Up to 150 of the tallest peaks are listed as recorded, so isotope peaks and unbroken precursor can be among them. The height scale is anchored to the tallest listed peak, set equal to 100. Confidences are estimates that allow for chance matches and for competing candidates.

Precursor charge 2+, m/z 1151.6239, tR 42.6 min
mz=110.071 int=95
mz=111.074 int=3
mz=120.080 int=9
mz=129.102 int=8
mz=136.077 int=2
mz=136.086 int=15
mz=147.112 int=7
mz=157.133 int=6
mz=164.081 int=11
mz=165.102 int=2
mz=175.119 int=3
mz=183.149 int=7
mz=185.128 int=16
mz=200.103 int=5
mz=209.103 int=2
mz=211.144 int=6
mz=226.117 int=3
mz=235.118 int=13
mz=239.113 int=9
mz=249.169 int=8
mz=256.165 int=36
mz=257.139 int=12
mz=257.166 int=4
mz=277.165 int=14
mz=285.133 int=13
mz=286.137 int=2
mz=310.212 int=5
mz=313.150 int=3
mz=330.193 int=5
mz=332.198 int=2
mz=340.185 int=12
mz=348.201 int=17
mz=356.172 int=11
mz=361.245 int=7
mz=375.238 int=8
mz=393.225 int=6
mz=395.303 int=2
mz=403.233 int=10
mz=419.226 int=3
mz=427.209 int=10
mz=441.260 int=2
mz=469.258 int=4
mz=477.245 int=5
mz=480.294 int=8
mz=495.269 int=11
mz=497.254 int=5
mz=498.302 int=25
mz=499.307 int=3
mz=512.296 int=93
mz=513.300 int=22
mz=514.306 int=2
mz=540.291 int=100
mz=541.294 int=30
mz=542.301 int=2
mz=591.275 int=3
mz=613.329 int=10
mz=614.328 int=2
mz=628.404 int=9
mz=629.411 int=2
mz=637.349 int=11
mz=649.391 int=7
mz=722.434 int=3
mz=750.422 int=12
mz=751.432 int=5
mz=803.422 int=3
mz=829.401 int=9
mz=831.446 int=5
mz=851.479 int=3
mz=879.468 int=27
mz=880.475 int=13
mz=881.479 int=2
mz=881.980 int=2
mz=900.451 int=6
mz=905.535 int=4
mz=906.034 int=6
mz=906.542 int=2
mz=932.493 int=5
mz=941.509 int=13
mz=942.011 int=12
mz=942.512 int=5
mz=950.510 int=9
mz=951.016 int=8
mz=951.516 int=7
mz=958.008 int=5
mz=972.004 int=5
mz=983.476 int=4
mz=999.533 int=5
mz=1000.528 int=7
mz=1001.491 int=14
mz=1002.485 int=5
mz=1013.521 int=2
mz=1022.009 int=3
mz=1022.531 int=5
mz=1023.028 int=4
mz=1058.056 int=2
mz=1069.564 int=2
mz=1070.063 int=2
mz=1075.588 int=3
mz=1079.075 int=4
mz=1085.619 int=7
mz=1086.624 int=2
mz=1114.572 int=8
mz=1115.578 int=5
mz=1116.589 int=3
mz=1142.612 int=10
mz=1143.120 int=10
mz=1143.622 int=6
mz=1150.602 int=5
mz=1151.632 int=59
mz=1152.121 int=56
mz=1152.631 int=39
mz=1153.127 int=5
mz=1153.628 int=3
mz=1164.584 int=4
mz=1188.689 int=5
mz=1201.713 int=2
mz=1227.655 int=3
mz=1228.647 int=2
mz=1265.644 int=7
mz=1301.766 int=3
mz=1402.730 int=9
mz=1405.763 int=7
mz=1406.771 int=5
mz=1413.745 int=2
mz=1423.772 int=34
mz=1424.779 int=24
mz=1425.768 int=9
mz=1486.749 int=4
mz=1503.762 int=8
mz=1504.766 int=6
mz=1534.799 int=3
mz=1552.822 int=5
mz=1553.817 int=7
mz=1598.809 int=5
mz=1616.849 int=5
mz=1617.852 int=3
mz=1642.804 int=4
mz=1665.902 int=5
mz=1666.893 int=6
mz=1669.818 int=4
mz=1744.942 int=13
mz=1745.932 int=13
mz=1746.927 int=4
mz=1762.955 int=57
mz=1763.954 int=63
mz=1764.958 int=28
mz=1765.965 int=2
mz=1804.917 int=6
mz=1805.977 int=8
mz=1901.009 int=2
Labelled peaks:
ion	m/z
b5	540.29
imm(H)	110.07
a5	512.30
y16 iso1	1763.95
y16	1762.96
b3	256.17
y13	1423.77
b5 iso1	541.29
y16 iso2	1764.96
b8	879.47
y4	498.30
y13 iso1	1424.78
a5 iso1	513.30
int. HPI	348.20
b2	185.13
y9	1001.49
y16-H2O iso1	1745.93
int. FH	285.13
y17-H2O++	941.51
b8 iso1	880.48
y16-H2O	1744.94
int. HP	235.12
int. FH-CO	257.14
b7	750.42
int. PIE	340.19
y17-H2O++ iso1	942.01
int. FHPI	495.27
int. AFH	356.17
b6	637.35
prec-H2O++ iso1	1143.12
prec-H2O++	1142.61
y5	613.33
b4	403.23
int. HT	239.11
y17++	950.51
imm(F)	120.08
y7	829.40
a4	375.24
y10	1114.57
y4-H2O	480.29
y17++ iso1	951.02
y1-H2O	129.10
y13-H2O	1405.76
int. PI-CO	183.15
y3	361.25
int. PIEPVL	649.39
y17++ iso2	951.52
y14 iso1	1553.82
y1	147.11
int. PI	211.14
y8	900.45
y15 iso1	1666.89
a2	157.13
prec-H2O++ iso2	1143.62
y14	1552.82
int. HPIE	477.25
y10 iso1	1115.58
y9 iso1	1002.49
int. PVL	310.21
y17-H2O++ iso2	942.51
b7 iso1	751.43
y13-H2O iso1	1406.77
y15	1665.90
y9-H2O	983.48
int. LAFH	469.26
y16-H2O iso2	1746.93
b3 iso1	257.17
imm(H) iso1	111.07
y4 iso1	499.31
a7	722.43
y11	1227.66
a8	851.48
y14-H2O	1534.80
b12	1301.77
y10 iso2	1116.59
b10	1075.59
b20-H2O++	1069.56
y5 iso1	614.33
int. LAF	332.20
b20-H2O++ iso1	1070.06
b8 iso2	881.48
y16 iso3	1765.97
b5 iso2	542.30
int. FH iso1	286.14
a5 iso2	514.31
Sequence: ALAFHPIEPVLITASEDHTLK
Est. probability: 99%
PTMs: none; Chemical formula: C106H168N26O31; Calculated mass: 2301.2369 Da; Precursor error: -1.6 ppm; Bond coverage: 16 of 20; Source protein: Striatin (STRN, O43815); Residues: 468-488; Order not shown by the fragments: A1-L2, P9-V10, S15-E16, T19-L20

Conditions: Species of origin: Homo sapiens. The sample: run type: fraction series; strain: HCCLM3; material: cells; health: hepatocellular carcinoma; method: Q Exactive, data-dependent LC-MS/MS. Acquired with HCD fragmentation.